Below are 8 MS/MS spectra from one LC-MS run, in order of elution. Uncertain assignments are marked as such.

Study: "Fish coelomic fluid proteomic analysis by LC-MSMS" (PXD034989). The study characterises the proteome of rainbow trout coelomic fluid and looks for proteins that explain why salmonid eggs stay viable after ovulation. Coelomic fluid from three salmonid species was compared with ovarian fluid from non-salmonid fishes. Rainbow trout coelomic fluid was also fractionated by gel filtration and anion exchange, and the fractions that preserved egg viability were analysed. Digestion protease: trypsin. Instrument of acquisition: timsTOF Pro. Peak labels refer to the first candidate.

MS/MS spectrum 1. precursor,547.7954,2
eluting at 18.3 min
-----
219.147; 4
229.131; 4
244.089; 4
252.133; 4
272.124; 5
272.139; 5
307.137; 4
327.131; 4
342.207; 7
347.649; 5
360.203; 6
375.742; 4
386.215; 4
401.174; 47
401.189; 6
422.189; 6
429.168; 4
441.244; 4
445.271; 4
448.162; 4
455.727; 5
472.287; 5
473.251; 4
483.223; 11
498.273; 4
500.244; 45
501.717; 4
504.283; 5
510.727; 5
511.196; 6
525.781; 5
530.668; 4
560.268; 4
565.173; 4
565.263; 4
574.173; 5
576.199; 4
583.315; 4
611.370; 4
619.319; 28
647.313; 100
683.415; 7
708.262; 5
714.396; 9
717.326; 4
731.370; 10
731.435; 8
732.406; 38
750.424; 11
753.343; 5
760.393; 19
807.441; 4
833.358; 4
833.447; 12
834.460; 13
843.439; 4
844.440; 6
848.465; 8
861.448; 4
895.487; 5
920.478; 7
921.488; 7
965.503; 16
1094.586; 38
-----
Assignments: [(647.31, "b5+"), (401.17, "b3+"), (500.24, "b4+"), (732.41, "a6+"), (1094.59, "prec+"), (619.32, "a5+"), (760.39, "b6+"), (833.45, "a7+"), (483.22, "b4-NH3+"), (921.49, "y8-H2O+ M+1"), (920.48, "y8-H2O+"), (843.44, "b7-H2O+"), (861.45, "b7+")]
Sequences that fit: {"REDVFITSK": "20%", "REDVFLTSK": "20%", "none of these": "60%"}

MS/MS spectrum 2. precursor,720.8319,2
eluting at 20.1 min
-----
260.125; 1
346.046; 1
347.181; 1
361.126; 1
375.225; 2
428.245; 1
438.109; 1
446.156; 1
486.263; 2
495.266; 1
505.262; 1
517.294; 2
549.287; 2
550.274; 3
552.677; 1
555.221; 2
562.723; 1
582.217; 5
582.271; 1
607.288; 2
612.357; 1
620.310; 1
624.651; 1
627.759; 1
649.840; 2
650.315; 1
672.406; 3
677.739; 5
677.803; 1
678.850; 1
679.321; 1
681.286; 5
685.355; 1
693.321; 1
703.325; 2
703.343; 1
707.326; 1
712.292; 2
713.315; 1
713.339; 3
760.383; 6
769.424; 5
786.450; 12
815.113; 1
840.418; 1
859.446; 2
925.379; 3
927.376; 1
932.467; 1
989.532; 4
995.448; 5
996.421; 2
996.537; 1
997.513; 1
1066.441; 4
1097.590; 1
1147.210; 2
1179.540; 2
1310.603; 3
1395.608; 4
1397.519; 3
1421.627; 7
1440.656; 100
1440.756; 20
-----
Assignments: no ion series assigned
Sequences that fit: no reliable match

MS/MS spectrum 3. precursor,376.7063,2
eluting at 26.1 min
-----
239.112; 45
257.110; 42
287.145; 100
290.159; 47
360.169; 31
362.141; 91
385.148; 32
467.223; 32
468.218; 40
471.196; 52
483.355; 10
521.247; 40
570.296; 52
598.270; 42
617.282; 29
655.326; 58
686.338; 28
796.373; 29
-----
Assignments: no ion series assigned
Sequences that fit: no confident match

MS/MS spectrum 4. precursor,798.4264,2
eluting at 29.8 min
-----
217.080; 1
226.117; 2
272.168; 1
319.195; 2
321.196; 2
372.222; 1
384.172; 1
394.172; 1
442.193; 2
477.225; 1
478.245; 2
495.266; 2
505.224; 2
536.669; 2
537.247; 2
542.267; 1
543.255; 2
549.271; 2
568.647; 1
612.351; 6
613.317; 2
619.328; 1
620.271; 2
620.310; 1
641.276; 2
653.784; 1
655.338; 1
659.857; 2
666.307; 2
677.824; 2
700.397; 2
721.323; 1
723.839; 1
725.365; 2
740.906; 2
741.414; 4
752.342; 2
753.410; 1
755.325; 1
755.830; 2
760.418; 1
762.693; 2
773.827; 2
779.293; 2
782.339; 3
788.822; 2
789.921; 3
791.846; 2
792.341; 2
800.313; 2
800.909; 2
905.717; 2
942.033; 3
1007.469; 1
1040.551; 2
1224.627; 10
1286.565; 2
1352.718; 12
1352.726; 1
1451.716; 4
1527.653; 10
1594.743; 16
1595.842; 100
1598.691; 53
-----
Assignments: [(1595.84, "prec+"), (1352.72, "y12+"), (1224.63, "y11+"), (741.41, "y13++ M+1"), (740.91, "y13++"), (725.37, "b13++"), (319.20, "y3+"), (1040.55, "y9+"), (226.12, "b2-H2O+"), (372.22, "b3+"), (753.41, "y7+")]
Sequences that fit: {"DKKPSTWVTAYTAK": "80%", "none of these": "20%"}

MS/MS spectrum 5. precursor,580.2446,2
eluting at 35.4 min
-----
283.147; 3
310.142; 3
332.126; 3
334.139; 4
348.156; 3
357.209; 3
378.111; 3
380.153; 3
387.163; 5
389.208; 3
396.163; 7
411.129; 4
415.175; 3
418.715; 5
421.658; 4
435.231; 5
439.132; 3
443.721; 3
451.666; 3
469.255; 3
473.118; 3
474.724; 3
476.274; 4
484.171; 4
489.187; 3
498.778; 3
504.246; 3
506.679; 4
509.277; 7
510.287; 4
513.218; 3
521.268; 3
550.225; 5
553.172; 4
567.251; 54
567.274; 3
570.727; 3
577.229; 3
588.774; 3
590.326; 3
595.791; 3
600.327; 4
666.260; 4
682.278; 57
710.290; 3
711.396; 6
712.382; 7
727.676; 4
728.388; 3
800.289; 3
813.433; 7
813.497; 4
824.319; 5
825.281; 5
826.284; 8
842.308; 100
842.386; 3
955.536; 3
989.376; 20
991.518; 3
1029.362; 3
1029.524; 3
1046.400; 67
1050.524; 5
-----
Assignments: [(842.31, "y6+"), (1046.40, "y8+"), (682.28, "y5+"), (567.25, "y4+"), (989.38, "y7+"), (825.28, "y6-NH3+"), (550.23, "y4-NH3+"), (387.16, "y3-NH3+"), (421.66, "y6++"), (553.17, "int. C(cam)DYN"), (1029.36, "y8-NH3+")]
Sequences that fit: {"LGFC(cam)DYNDR": "95%"}
Error: -1.5 ppm
Intensity explained: 62%
Protein: Complement component 1, q subcomponent, A chain (c1qa, A0A673ZZC4)
Order taken from the database: Y6-R9

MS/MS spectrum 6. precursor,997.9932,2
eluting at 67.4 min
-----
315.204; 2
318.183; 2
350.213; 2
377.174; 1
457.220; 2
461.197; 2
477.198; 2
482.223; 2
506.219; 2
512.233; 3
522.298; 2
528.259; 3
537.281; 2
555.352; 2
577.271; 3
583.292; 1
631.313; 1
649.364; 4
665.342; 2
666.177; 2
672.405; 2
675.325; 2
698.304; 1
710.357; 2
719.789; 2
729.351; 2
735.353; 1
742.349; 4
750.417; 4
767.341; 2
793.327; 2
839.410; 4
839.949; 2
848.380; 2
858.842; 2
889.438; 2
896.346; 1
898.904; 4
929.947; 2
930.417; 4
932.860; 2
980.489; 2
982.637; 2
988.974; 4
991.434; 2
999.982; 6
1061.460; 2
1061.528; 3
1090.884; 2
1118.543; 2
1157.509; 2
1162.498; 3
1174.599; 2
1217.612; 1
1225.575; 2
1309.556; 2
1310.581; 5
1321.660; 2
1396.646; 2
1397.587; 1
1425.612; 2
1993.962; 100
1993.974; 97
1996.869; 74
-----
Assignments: [(839.41, "y15++"), (988.97, "prec-H2O++"), (1061.53, "y9+"), (710.36, "y13++"), (318.18, "b3+"), (675.33, "b6+"), (1118.54, "y10+")]
Sequences that fit: {"AFVEEVTTGQEC(cam)GVLLDK": "45%", "none of these": "55%"}

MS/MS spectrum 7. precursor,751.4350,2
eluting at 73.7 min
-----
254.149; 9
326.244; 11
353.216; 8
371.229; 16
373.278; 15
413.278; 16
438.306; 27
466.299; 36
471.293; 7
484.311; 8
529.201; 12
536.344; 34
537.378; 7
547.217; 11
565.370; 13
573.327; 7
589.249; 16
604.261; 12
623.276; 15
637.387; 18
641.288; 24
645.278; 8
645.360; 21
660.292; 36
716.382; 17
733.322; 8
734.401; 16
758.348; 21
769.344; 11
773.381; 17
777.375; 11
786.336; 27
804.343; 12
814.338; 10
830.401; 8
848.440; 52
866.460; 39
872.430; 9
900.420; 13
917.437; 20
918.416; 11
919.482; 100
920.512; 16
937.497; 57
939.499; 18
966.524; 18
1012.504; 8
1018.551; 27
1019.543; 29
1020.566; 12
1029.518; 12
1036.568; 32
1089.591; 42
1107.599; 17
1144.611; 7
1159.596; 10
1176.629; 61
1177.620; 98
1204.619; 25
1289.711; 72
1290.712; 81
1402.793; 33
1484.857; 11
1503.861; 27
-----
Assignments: [(1290.71, "y11+ M+1"), (1289.71, "y11+"), (1176.63, "y10+"), (1089.59, "y9+"), (466.30, "b5-H2O+"), (1402.79, "y12+"), (1018.55, "y8+"), (645.36, "y11++"), (734.40, "y6+"), (413.28, "b4+"), (326.24, "b3+"), (1159.60, "y10-NH3+"), (484.31, "b5+")]
Sequences that fit: {"VLLSAQRGM(ox)INKR": "85%", "none of these": "15%"}
Error: -0.3 ppm
Intensity explained: 29%
Protein: Ankyrin repeat and SOCS box containing 2 (asb2a.1, A0A8D0D1W1)
Order taken from the database: Q6-R7, G8-R13

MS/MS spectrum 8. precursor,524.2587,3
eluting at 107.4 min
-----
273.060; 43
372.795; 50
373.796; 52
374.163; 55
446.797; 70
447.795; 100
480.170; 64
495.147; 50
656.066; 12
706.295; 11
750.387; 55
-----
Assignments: no ion series assigned
Sequences that fit: none found